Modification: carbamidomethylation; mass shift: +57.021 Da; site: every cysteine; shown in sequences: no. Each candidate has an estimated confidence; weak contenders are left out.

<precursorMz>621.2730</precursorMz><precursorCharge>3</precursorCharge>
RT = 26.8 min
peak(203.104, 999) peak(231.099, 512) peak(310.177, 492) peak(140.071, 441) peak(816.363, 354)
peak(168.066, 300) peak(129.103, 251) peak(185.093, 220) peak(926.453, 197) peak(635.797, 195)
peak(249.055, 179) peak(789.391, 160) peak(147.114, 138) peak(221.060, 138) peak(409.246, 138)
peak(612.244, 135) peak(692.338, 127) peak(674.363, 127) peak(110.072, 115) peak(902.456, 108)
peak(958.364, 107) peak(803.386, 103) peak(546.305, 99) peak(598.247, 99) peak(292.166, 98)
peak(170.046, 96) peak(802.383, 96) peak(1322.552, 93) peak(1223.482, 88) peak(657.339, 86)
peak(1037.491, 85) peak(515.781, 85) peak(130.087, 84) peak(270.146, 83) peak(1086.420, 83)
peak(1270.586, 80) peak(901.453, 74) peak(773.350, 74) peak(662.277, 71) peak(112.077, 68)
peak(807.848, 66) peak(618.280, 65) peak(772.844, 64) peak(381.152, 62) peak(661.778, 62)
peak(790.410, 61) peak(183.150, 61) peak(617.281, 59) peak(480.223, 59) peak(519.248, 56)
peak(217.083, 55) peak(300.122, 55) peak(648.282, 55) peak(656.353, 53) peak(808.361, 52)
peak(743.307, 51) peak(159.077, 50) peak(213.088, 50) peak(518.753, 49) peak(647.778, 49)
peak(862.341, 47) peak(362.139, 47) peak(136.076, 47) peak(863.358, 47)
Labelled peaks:
  147.114 y1+ +K
  310.177 y2+ +Y
  409.246 y3+ +V
  546.305 y4+ +H
  674.363 y5+ +Q
  789.391 y6+ +D
  926.453 y7+ +H
  772.844 y12++
  816.363 y13++ +S
  231.099 b2+ +TE
  129.103 y1-H2O+
  130.087 y1-NH3+
  292.166 y2-H2O+
  657.339 y5-NH3+
  1037.491 y8-H2O+
  519.248 y8-H2O++
  807.848 y13-NH3++
  213.088 b2-H2O+
  300.122 b3-H2O+
  203.104 a2+
  217.083 int. ES
  381.152 int. HDQ
  480.223 int. DQHV
  110.072 imm H
  136.076 imm Y
  773.350 y12++ isotope
Match: TESCLSEQ(+0.98)HDQHVYK - uncertain, 55%; TESCLSEQHDQHVYK selected as M+1 - uncertain, 40%
Species: Homo sapiens

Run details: Origin (species): Homo sapiens. Fragmentation by HCD.